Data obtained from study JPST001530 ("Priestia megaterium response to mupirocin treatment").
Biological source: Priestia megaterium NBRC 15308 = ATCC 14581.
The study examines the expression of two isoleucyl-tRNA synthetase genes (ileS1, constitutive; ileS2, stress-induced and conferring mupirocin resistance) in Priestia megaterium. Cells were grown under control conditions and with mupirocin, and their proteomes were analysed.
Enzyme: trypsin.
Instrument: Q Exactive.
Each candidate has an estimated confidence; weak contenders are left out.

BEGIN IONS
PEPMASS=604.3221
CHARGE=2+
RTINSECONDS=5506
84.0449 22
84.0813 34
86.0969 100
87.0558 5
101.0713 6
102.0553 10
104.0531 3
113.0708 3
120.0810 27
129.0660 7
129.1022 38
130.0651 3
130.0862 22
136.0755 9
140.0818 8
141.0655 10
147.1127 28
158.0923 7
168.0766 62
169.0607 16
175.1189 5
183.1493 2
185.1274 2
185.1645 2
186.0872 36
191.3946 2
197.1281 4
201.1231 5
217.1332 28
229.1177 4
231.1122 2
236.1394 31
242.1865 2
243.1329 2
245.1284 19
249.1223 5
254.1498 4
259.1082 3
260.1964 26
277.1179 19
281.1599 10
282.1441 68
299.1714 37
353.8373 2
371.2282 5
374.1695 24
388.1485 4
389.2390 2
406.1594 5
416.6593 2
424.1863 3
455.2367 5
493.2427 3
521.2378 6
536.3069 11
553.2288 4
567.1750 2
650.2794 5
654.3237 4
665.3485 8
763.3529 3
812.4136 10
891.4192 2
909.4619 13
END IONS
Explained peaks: 147.1127 is y1; 260.1964 is y2; 389.2390 is y3; 536.3069 is y4; 665.3485 is y5; 812.4136 is y6; 909.4619 is y7; 455.2367 is y7++; 186.0872 is b2; 299.1714 is b3; 129.1022 is y1-H2O; 130.0862 is y1-NH3; 242.1865 is y2-H2O; 371.2282 is y3-H2O; 168.0766 is b2-H2O; 169.0607 is b2-NH3; 281.1599 is b3-H2O; 282.1441 is b3-NH3; 654.3237 is b6-H2O; 101.0713 is a1; 158.0923 is a2; 217.1332 is int PF-CO; 243.1329 is int EI; 245.1284 is int PF; 249.1223 is int FE-CO; 259.1082 is int FE-H2O; 277.1179 is int FE; 374.1695 is int PFE; 388.1485 is int EFE-H2O; 406.1594 is int EFE; 424.1863 is int FEF; 521.2378 is int PFEF; 553.2288 is int FEFE; 650.2794 is int PFEFE; 84.0449 is imm. E-H2O; 84.0813 is imm. K-NH3; 86.0969 is imm. L/I; 102.0553 is imm. E; 120.0810 is imm. F
Leading candidate: QGLPFEFEIK
Confidence: 99%
Other contenders: none found
Modified residues: none
Mass error: +1.0 ppm
Intensity explained: 86%
Cleavages seen: 8 of 9
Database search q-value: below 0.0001
From protein: Porphobilinogen deaminase (hemC, A0A0B6AGN1)
Position in protein: 28-37
Protein's organism: Priestia megaterium
Order not shown by the fragments: Q1-G2